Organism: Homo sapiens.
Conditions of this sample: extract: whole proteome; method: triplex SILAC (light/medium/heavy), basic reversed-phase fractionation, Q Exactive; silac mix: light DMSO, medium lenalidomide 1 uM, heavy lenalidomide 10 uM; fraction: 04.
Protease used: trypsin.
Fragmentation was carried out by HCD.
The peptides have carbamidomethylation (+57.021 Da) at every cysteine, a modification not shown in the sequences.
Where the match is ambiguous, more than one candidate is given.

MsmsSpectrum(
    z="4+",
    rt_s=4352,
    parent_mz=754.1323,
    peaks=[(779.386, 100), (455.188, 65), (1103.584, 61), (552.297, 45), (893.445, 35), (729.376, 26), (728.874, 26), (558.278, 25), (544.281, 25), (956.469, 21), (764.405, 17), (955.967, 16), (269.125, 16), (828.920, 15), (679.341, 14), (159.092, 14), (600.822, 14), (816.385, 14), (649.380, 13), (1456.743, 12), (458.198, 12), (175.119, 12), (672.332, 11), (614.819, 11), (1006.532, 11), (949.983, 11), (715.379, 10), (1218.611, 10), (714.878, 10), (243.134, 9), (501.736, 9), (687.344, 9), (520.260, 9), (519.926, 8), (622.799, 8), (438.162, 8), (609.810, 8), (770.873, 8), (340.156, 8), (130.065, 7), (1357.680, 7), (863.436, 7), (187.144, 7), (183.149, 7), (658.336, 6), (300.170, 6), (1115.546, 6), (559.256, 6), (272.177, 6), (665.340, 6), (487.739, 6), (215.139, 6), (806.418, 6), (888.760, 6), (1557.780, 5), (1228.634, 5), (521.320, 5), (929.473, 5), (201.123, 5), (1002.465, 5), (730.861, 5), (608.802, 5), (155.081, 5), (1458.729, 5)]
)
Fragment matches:
  175.119 y1
  521.320 y4
  649.380 y5
  764.405 y6
  893.445 y7
  1006.532 y8
  1103.584 y9
  552.297 y9²⁺
  1218.611 y10
  609.810 y10²⁺
  730.861 y13²⁺
  779.386 y14²⁺
  519.926 y14³⁺
  828.920 y15²⁺
  949.983 y17²⁺
  458.198 b4
  687.344 b6
  816.385 b7
  1002.465 b8
  501.736 b8²⁺
  1115.546 b9
  558.278 b9²⁺
  1228.634 b10
  614.819 b10²⁺
  1357.680 b11
  679.341 b11²⁺
  1456.743 b12
  728.874 b12²⁺
  955.967 b17²⁺
  770.873 y14-NH3²⁺
  155.081 internal-PG
  215.139 internal-IE-CO
  243.134 internal-IE
  269.125 internal-PGN
  272.177 internal-WL-CO
  300.170 internal-WL
  455.188 internal-PGNAD
  159.092 imm. W
  520.260 y14³⁺ isotope
  729.376 b12²⁺ isotope
  956.469 b17²⁺ isotope
Best candidate: ARDDTKEWLIEVPGNADPLEDQFAKR
P(correct): 0.99
Other possibilities: none close
Molecular formula: C132H205N37O44
Calculated monoisotopic mass: 3012.4941 Da
Error: +2.0 ppm
Explained intensity: 80%
Bond coverage: 17 of 25
Observed mass: 3012.500 Da